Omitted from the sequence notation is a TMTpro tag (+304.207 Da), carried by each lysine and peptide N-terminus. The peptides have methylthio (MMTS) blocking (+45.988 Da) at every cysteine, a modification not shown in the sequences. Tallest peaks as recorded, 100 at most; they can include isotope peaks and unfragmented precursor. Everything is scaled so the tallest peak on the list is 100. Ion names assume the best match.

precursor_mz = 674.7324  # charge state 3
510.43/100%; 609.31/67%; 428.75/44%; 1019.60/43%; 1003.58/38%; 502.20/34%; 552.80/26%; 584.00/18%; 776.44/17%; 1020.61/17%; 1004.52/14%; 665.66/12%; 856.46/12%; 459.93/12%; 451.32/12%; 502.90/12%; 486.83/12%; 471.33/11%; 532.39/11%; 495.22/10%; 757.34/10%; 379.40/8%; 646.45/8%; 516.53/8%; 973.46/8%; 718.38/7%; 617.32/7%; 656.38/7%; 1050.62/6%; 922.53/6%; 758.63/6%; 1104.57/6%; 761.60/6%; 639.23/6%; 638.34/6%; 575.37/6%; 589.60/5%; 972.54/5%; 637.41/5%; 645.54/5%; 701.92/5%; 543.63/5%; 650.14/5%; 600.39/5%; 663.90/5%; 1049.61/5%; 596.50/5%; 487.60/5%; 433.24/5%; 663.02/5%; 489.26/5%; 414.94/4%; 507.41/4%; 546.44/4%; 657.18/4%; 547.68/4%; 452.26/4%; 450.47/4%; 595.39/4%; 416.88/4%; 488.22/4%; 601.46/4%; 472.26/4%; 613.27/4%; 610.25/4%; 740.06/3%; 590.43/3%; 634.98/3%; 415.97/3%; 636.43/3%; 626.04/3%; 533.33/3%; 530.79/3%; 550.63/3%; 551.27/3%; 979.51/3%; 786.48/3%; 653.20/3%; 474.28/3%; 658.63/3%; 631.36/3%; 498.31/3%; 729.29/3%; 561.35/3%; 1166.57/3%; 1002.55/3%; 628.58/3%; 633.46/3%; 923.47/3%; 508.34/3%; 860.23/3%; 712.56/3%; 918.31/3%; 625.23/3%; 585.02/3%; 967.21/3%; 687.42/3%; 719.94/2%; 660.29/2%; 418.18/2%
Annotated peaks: 471.33: y4, 922.53: y8, 1019.60: y9, 510.43: y9++, 1166.57: y10, 584.00: y10++, 433.24: b1, 532.39: b2, 757.34: b4, 379.40: b4++, 856.46: b5, 428.75: b5++, 1003.58: b6, 776.44: b11++, 472.26: y4 iso1, 533.33: b2 iso1, 923.47: y8 iso1, 1004.52: b6 iso1, 1020.61: y9 iso1
Top hit: QVPQVFPPLQIPQAR [99%]
Mods: only the fixed ones; Chemical formula: C88[13C]7H153N23[15N]2O23; Calculated mass: 2021.1747 Da; Precursor error: +0.3 ppm; Intensity explained: 43%; Cleavages seen: 7 of 14; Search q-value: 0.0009; Protein: Prospero homeobox protein 1 (PROX1, Q92786); Protein positions: 378-392; Organism: Homo sapiens; Stretches of unproven order: P3-Q4, P8-I11, P12-R15

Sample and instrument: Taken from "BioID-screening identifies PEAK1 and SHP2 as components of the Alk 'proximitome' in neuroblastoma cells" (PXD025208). The material is from Homo sapiens. Cleaved with trypsin. Fragmentation was carried out by CID, with Orbitrap Fusion Lumos as the instrument. MS2 resolution: low (0.5 m/z tolerance).